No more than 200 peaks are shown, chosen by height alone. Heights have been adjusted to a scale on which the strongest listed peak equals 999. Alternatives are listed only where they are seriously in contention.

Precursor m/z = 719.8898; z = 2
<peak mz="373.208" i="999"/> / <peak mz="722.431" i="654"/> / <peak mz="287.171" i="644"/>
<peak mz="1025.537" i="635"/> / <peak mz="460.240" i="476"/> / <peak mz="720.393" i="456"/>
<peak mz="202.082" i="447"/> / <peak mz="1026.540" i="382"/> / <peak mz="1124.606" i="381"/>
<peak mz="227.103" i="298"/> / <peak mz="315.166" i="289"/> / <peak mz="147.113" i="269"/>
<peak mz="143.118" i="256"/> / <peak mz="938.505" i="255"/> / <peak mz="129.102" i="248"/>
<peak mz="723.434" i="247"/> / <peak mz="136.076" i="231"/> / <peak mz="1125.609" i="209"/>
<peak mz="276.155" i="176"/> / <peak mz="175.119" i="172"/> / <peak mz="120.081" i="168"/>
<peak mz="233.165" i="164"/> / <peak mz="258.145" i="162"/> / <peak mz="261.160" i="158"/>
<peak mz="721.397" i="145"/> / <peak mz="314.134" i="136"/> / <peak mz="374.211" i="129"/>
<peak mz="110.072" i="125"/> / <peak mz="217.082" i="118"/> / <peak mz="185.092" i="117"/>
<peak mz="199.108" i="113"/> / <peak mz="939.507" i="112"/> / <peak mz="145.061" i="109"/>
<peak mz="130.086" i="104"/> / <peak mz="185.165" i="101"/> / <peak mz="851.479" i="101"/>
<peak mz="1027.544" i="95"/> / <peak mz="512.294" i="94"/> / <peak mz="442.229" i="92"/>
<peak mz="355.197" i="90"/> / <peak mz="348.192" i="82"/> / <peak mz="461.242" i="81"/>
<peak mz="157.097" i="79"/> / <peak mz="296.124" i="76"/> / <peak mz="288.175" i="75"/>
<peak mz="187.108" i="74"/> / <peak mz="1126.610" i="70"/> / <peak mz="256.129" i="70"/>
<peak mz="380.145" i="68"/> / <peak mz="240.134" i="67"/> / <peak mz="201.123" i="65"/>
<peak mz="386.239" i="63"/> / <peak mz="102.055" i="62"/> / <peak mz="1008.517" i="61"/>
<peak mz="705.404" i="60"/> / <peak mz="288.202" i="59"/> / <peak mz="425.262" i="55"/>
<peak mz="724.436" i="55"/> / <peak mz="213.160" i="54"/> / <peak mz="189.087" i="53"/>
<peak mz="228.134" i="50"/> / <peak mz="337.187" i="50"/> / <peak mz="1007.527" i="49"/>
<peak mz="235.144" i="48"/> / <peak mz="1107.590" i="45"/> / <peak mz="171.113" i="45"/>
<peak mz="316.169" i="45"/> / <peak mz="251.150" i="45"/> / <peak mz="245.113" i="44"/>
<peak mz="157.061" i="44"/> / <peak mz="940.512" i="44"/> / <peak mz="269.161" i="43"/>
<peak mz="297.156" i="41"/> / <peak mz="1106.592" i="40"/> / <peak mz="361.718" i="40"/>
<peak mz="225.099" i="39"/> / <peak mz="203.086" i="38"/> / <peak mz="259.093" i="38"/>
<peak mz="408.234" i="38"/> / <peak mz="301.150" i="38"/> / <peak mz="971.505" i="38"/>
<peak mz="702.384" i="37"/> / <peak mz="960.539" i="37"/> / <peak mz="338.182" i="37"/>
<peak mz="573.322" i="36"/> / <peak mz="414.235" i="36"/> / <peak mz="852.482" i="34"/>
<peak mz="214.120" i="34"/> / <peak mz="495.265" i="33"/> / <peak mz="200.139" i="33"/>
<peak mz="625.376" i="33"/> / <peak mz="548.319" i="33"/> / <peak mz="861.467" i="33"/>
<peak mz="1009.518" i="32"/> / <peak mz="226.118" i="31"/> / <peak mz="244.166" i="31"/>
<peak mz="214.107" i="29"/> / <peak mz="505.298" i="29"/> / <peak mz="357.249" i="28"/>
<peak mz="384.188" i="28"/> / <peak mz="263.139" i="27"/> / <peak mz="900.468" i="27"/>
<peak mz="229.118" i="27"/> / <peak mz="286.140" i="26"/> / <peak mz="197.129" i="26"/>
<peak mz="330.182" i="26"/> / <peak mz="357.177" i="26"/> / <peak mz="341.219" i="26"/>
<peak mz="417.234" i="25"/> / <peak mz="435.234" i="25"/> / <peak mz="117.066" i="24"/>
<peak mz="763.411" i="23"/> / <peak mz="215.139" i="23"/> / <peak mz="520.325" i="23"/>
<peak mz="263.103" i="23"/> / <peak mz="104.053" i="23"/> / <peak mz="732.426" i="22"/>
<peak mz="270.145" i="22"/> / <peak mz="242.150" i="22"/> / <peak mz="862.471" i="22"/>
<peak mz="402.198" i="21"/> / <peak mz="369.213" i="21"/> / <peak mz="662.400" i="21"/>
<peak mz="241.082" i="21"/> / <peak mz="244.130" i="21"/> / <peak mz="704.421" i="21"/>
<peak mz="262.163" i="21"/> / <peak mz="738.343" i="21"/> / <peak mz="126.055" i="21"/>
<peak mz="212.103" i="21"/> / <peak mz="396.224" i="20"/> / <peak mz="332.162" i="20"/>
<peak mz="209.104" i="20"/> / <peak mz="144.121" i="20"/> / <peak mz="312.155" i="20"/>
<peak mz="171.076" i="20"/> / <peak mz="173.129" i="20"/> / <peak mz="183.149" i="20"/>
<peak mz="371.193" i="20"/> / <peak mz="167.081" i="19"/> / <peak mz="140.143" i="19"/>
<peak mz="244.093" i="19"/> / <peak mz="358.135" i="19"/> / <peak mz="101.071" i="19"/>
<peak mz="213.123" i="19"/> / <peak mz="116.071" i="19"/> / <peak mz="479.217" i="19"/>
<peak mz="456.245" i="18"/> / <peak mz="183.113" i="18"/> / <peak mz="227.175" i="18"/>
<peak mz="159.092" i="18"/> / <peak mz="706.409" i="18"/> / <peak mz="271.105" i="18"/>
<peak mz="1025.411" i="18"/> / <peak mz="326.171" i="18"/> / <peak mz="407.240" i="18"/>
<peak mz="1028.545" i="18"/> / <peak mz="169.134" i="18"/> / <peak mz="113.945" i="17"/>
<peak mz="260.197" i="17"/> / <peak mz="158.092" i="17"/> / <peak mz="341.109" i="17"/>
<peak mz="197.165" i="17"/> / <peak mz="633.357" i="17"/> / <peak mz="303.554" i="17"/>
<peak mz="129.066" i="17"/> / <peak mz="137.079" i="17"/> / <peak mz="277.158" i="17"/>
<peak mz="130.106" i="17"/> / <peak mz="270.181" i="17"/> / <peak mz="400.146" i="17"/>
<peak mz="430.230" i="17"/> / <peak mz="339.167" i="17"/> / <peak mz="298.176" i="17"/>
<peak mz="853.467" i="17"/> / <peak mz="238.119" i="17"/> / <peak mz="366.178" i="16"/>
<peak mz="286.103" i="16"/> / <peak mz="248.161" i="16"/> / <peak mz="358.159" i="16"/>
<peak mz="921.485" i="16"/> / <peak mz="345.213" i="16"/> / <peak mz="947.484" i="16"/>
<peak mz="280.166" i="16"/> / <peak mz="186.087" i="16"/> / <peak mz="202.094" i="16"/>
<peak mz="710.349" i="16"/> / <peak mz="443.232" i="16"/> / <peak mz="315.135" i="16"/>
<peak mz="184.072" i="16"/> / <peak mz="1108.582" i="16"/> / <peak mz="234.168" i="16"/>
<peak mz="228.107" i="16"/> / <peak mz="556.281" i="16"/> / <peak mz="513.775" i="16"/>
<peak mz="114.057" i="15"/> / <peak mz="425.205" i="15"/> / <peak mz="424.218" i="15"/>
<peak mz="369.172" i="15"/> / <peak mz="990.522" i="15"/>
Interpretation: SGGIVSSEPLSHLR (almost certain)
Calculated mass: 1437.7576 Da | Precursor mass error: +5.2 ppm | Matched intensity: 44% | Backbone bonds with an ion: 12 of 13 | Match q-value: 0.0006 | Observed mass: 1437.765 Da | Residues the ladder does not order: S1-G2
Interpreted peaks: {"102.055": "imm(E)", "110.072": "imm(H)", "117.066": "a2", "145.061": "b2", "158.092": "y1-NH3", "175.119": "y1", "184.072": "b3-H2O", "202.082": "b3", "203.086": "b3 iso1", "228.134": "GGI internal", "270.181": "GIV internal", "280.166": "PLS-H2O internal", "287.171": "a4", "288.175": "a4 iso1", "288.202": "y2", "296.124": "SEP-H2O internal", "297.156": "b4-H2O", "298.176": "PLS internal", "314.134": "SEP internal", "315.135": "SEP internal iso1", "315.166": "b4", "316.169": "b4 iso1", "338.182": "LSH internal", "386.239": "a5", "396.224": "b5-H2O", "408.234": "y3-NH3", "414.235": "b5", "417.234": "y7-H2O^2", "425.262": "y3", "435.234": "PLSH internal", "495.265": "y4-NH3", "512.294": "y4", "548.319": "PLSHL internal", "625.376": "y5", "704.421": "y6-H2O", "705.404": "y6-NH3", "706.409": "y6-NH3 iso1", "722.431": "y6", "723.434": "y6 iso1", "724.436": "y6 iso2", "851.479": "y7", "852.482": "y7 iso1", "921.485": "y8-NH3", "938.505": "y8", "939.507": "y8 iso1", "940.512": "y8 iso2", "1007.527": "y9-H2O", "1008.517": "y9-NH3", "1009.518": "y9-NH3 iso1", "1025.537": "y9", "1026.540": "y9 iso1", "1027.544": "y9 iso2", "1028.545": "y9 iso3", "1106.592": "y10-H2O", "1107.590": "y10-H2O iso1", "1124.606": "y10", "1125.609": "y10 iso1", "1126.610": "y10 iso2"}

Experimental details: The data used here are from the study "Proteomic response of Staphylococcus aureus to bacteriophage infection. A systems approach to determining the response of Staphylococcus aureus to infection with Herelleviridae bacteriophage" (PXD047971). Organism of origin: Staphylococcus aureus. Experimental condition: strain: SA191REV (sequence type 239); material: cells; medium: LB. Proteins were digested with trypsin. Data were collected on Q Exactive HF.